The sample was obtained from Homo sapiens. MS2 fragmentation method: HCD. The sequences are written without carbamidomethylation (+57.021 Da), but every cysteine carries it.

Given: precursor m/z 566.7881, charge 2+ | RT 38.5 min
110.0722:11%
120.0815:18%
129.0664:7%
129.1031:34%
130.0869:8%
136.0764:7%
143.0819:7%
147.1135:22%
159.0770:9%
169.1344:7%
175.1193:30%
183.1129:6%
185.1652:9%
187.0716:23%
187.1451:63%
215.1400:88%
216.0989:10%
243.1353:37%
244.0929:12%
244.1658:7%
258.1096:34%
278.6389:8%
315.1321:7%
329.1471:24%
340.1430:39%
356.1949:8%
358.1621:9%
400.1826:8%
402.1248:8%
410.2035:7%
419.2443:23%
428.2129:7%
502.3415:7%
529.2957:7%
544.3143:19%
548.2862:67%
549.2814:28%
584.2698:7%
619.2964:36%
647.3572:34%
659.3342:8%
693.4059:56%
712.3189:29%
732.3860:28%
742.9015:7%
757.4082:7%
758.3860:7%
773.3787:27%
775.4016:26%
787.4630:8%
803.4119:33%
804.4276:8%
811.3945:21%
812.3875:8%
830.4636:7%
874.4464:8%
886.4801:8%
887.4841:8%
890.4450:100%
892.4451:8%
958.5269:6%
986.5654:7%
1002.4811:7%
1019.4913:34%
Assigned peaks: y7+ (890.4450), a2+ (215.1400), y4+ (548.2862), b2+ (243.1353), y8+ (1019.4913), y5+ (647.3572), y1+ (175.1193), y3+ (419.2443), b3+ (358.1621), y6-H2O+ (757.4082), y6-NH3+ (758.3860)
Best candidate: LEDQVEMLR 99%
Chemical formula: C47H81N13O17S
Theoretical neutral mass: 1131.5594 Da
Precursor error: +2.0 ppm
Cleavages seen: 7 of 8
Protein's organism: Homo sapiens
Residues the ladder does not order: M7-L8